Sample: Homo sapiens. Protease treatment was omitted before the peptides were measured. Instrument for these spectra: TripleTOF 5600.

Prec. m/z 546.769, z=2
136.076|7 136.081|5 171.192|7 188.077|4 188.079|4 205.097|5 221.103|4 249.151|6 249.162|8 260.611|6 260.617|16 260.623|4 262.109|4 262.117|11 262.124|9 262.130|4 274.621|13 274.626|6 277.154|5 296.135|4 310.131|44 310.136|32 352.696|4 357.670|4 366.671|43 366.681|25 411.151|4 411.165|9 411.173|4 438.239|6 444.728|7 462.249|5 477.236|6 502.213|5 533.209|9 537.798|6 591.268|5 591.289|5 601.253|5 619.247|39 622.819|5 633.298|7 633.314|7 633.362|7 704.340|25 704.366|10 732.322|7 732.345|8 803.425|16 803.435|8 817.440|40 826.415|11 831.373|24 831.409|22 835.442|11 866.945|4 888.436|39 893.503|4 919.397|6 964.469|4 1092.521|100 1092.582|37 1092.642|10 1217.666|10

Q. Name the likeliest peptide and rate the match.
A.
  HESGHALVGW (high, 98%)

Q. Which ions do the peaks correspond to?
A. 1092.52: p, 310.13: b6++, 366.67: b7++, 888.44: b9, 619.25: b6, 831.41: b8, 262.12: y2, 826.42: y8, 411.17: b4, 732.35: b7, 444.73: b9++, 205.10: y1, 601.25: b6-H2O, 357.67: b7-H2O++